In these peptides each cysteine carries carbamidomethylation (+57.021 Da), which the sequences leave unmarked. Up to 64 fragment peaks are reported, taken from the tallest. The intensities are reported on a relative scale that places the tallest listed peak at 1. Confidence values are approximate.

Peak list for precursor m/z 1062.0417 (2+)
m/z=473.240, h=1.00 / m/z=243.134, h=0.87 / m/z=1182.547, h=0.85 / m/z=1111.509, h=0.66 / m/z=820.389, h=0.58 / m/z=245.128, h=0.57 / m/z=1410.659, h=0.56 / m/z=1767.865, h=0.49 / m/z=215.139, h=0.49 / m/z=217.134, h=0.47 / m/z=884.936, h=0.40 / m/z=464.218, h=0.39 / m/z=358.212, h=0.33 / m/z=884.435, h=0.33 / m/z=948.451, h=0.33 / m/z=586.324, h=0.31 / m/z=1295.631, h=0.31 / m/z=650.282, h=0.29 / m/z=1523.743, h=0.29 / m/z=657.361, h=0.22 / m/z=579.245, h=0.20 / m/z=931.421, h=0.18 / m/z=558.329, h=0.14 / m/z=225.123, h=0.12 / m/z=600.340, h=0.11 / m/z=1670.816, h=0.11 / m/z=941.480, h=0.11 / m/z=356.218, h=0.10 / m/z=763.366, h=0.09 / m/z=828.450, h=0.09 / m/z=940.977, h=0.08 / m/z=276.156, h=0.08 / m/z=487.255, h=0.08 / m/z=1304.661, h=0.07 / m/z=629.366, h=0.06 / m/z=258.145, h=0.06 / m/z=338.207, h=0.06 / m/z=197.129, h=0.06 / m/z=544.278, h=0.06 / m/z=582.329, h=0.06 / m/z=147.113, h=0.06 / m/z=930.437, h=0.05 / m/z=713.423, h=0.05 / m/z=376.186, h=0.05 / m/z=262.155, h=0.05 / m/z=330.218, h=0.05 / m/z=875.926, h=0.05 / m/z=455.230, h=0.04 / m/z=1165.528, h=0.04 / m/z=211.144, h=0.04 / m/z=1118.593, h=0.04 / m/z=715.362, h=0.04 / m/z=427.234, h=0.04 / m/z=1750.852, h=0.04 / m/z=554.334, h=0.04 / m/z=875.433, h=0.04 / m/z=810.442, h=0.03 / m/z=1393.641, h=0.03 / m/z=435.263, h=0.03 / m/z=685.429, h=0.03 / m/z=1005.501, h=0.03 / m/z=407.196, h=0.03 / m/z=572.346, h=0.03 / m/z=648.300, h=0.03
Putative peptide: ELLPFLDIAYQGLADGMEK
Match probability: 99%
Mods: none
Formula: C97H151N21O30S
Theoretical neutral mass: 2122.0656 Da
Explained intensity: 93%
Protein: Aminotransferase (GPY51_22865, A0A6L9JV36)
Peak assignments:
mz,ion
147.113,y1
211.144,int LP
215.139,a2
217.134,int PF-CO
225.123,b2-H2O
243.134,b2
245.128,int PF
258.145,y2-H2O
276.156,y2
338.207,b3-H2O
356.218,b3
358.212,int LPF
376.186,int FLD
407.196,y3
435.263,b4-H2O
464.218,y4
473.240,int PFLD
572.346,a5
579.245,y5
582.329,b5-H2O
586.324,int PFLDI
600.340,b5
650.282,y6
657.361,int PFLDIA
685.429,a6
713.423,b6
763.366,y7
810.442,b7-H2O
820.389,y8
828.450,b7
875.433,y16-H2O++
875.926,y16-NH3++
884.435,y16++
884.936,y16++ M+1
930.437,y9-H2O
931.421,y9-NH3
940.977,y17++
941.480,y17++ M+1
948.451,y9
1111.509,y10
1165.528,y11-NH3
1182.547,y11
1295.631,y12
1393.641,y13-NH3
1410.659,y13
1523.743,y14
1670.816,y15
1750.852,y16-NH3
1767.865,y16

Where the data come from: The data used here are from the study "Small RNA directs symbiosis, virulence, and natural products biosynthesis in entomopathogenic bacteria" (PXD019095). In terms of species, the sample is from Photorhabdus laumondii. Digest: trypsin. These spectra were measured on Q Exactive.